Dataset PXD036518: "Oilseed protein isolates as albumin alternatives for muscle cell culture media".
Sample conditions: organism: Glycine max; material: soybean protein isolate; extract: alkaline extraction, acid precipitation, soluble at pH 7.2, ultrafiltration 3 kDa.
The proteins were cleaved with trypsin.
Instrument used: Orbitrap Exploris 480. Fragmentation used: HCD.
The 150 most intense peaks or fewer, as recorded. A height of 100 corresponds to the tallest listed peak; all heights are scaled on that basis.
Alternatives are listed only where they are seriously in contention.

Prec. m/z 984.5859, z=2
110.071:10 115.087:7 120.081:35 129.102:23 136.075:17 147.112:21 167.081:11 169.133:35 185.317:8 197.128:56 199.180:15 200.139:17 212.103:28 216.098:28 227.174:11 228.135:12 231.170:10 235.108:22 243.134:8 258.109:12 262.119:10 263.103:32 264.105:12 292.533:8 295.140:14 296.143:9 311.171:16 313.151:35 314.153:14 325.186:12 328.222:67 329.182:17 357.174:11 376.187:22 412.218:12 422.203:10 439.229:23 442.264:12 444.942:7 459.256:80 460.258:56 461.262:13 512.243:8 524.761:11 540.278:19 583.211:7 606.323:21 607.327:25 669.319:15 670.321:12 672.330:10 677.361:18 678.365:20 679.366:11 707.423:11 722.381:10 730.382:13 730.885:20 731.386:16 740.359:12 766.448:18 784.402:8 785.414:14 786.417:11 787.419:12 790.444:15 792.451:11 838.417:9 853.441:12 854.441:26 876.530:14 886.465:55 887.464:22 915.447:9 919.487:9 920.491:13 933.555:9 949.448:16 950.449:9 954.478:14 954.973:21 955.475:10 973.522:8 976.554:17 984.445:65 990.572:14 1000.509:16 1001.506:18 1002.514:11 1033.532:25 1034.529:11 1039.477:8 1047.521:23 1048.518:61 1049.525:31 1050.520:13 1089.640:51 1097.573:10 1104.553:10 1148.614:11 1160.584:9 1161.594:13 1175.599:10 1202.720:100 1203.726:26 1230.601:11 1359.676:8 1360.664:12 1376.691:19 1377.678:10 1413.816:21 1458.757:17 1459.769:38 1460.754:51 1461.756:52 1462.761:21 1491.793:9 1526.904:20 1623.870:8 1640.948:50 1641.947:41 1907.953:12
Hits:
#1 LLAGVTIAHGGVLPNINPVL: high, 99%
Elemental formula: C91H154N24O24
Monoisotopic mass: 1967.1568 Da
Mass error: +0.2 ppm
Bond coverage: 10 of 19
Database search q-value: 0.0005
Neutral mass: 1967.157 Da
Residues whose order the peaks leave open: A3-H9, P14-N15, V19-L20
Matched peaks: 231.170 -> y2 +VL, 328.222 -> y3 +P, 442.264 -> y4 +N, 766.448 -> y7 +PNI, 227.174 -> b2 +LL, 876.530 -> b9, 933.555 -> b10 +G, 990.572 -> b11 +G, 1089.640 -> b12 +V, 1202.720 -> b13 +L, 1413.816 -> b15 +PN, 707.423 -> b15 2+, 1526.904 -> b16 +I, 1640.948 -> b17 +N, 199.180 -> a2, 228.135 -> AGV internal, 311.171 -> NPV internal, 325.186 -> LPN internal, 329.182 -> AGVT internal, 439.229 -> PNIN internal, 110.071 -> H immonium, 1203.726 -> b13 iso1, 1641.947 -> b17 iso1